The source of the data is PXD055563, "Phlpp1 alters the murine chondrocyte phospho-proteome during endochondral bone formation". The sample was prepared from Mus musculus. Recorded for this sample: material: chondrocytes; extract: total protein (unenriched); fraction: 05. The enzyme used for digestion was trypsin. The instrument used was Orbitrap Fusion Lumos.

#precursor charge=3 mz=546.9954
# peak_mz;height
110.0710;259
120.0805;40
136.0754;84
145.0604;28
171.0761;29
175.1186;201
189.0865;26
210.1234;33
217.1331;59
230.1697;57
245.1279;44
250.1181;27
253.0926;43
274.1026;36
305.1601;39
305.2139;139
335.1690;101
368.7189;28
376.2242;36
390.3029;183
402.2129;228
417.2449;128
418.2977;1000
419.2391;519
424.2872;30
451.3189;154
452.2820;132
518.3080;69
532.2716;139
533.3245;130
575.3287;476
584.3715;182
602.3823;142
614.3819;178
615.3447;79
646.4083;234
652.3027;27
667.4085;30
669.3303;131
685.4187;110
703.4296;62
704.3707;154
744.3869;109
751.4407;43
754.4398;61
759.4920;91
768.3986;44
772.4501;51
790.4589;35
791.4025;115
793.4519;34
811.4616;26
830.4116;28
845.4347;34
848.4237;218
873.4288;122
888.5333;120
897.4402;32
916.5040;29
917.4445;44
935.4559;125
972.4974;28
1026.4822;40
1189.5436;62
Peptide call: [+304.2071]-DILIEHYK[+304.2071]
Reliability: 95%
Modified residues: a TMTpro tag on the N-terminus and a TMTpro tag on K8
Monoisotopic mass: 1637.9638 Da
Error: +0.4 ppm
Share of listed intensity explained: 20%
Cleavages seen: 6 of 7
Organism: Mus musculus
Observed mass: 1637.964 Da
Residues the ladder does not order: D1-I2
Peak assignments:
m/z 451.3189: y1
m/z 614.3819: y2
m/z 751.4407: y3
m/z 376.2242: y3++
m/z 533.3245: b2
m/z 646.4083: b3
m/z 759.4920: b4
m/z 888.5333: b5
m/z 110.0710: Imm-H
m/z 136.0754: Imm-Y
m/z 305.2139: intact tag
Probably mixed in: [+304.2071]-FYEEVHDLER [z=3] - y1 175.1186, y3 417.2449, y4 532.2716, b2 615.3447, y5 669.3303, b3 744.3869, y6 768.3986, b4 873.4288, y7 897.4402, b5 972.4974, y8 1026.4822, y9 1189.5436